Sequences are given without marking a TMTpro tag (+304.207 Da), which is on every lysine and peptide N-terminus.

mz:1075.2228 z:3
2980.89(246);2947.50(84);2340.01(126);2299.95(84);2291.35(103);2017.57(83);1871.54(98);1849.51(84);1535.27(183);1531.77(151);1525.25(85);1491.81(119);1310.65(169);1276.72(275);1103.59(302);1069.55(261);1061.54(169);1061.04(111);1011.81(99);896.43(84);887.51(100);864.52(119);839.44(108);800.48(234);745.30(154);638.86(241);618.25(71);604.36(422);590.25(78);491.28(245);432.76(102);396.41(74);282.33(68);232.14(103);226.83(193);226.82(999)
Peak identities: 232.14 = y2 +GR | 864.52 = y5 +KAE | 432.76 = y5++ | 1276.72 = y9 | 638.86 = y9++ | 1491.81 = y11 +NT | 839.44 = y12++ +W | 1061.04 = y15++ +WQE | 1310.65 = y20++ | 491.28 = b2 +GE | 604.36 = b3 +L | 800.48 = b5 +PV | 887.51 = b6 +S | 1103.59 = b8 +TD | 1069.55 = p-NH3+++ | 1061.54 = y15++ 13C
Candidates:
  GELPVSTDWQEWNTPISDKAEGR - very high
Formula: C130[13C]14H221N33[15N]4O46
Monoisotopic mass: 3222.6443 Da
Error: +0.7 ppm
Cleavages seen: 10 of 22
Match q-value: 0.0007
Taxon: Bdellovibrio bacteriovorus
Measured neutral mass: 3222.647 Da

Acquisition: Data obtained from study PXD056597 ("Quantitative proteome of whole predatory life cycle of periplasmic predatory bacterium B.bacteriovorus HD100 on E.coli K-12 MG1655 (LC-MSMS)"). The sample was prepared from Bdellovibrio bacteriovorus HD100. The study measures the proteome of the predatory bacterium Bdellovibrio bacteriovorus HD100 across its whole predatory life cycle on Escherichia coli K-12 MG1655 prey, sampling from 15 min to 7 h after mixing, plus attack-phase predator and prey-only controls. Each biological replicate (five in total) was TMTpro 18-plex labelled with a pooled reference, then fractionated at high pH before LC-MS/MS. The sample: strain: HD100 and K-12 MG1655; material: cell pellet; genotype: wild type; medium: Ca/HEPES buffer. Cleaved with trypsin. The spectra were recorded on Orbitrap Fusion Lumos.